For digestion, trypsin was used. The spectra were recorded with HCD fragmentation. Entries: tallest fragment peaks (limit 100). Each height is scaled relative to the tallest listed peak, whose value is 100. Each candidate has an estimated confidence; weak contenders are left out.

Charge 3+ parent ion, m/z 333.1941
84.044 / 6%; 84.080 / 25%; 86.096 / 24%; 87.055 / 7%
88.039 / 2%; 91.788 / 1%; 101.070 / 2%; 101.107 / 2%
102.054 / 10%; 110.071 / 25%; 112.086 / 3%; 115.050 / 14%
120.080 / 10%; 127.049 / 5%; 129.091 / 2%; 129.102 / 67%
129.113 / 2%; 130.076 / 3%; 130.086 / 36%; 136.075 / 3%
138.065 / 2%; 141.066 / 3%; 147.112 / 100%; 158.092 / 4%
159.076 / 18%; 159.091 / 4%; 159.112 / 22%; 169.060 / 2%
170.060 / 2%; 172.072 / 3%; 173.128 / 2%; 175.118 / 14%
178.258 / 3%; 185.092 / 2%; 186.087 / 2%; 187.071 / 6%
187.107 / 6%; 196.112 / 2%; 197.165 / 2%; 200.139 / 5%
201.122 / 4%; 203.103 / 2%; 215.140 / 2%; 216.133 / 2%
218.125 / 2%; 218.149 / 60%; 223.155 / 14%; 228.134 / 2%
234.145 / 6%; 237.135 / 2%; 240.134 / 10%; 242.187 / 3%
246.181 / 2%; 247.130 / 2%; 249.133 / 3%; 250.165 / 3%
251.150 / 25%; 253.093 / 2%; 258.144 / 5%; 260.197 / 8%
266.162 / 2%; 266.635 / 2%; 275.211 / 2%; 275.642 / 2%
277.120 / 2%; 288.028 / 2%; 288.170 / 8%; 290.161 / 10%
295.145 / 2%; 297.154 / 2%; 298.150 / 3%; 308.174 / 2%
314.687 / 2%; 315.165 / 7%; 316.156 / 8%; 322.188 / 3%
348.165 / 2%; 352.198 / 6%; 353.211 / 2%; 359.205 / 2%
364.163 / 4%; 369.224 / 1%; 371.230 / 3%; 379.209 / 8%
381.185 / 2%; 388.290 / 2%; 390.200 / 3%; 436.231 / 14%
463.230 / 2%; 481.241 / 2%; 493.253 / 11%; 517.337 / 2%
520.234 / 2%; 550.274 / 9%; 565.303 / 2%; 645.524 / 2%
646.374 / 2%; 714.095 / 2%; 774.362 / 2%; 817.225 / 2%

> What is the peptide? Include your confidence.
HLTEEKLK
Confidence: 0.99

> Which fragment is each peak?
[(84.044, "immonium E-18"), (84.080, "immonium K-17"), (86.096, "immonium L/I"), (101.107, "immonium K"), (102.054, "immonium E"), (110.071, "immonium H"), (129.102, "y1-18"), (130.086, "y1-17"), (147.112, "y1"), (223.155, "a2"), (242.187, "y2-18"), (250.165, "y4-18^2"), (251.150, "b2"), (260.197, "y2"), (314.687, "y5-18^2"), (352.198, "b3"), (371.230, "internal EKL"), (388.290, "y3"), (463.230, "b4-18"), (481.241, "b4"), (517.337, "y4"), (646.374, "y5")]